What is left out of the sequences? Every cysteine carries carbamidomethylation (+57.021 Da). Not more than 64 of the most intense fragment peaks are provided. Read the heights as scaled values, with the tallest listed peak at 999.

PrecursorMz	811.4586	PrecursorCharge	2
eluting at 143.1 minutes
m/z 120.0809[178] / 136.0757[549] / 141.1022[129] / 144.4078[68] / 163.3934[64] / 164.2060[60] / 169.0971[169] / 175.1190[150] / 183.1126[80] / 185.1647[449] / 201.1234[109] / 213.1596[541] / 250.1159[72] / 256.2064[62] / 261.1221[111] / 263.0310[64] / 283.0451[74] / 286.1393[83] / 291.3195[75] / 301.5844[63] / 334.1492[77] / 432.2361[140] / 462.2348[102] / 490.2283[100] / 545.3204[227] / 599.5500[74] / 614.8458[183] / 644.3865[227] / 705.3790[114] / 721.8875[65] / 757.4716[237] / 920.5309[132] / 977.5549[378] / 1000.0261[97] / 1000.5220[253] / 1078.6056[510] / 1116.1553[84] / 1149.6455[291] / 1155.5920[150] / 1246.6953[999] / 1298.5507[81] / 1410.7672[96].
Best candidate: VLYPATGYLVLAWR [high]
Calculated monoisotopic mass: 1620.9028 Da; Error: -0.1 ppm; Matched intensity: 73%; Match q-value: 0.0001; Taxon: Sparus aurata; Residues the ladder does not order: V1-L2, A12-W13
Labelled peaks:
imm. Y 136.0757
int PA-CO 141.1022
int PA 169.0971
y1 175.1190
a2 185.1647
b2 213.1596
int YP 261.1221
y3 432.2361
int PATGY 490.2283
y4 545.3204
y11-H2O++ 614.8458
y5 644.3865
y12++ 705.3790
y6 757.4716
y7 920.5309
y8 977.5549
y9 1078.6056
y10 1149.6455
y11 1246.6953

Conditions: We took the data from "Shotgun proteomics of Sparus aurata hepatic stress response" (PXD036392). Source organism: Sparus aurata. Sample conditions: material: liver; trial: overcrowding; time: 54 days. Proteins were cut into peptides with trypsin. The spectra were recorded on Q Exactive.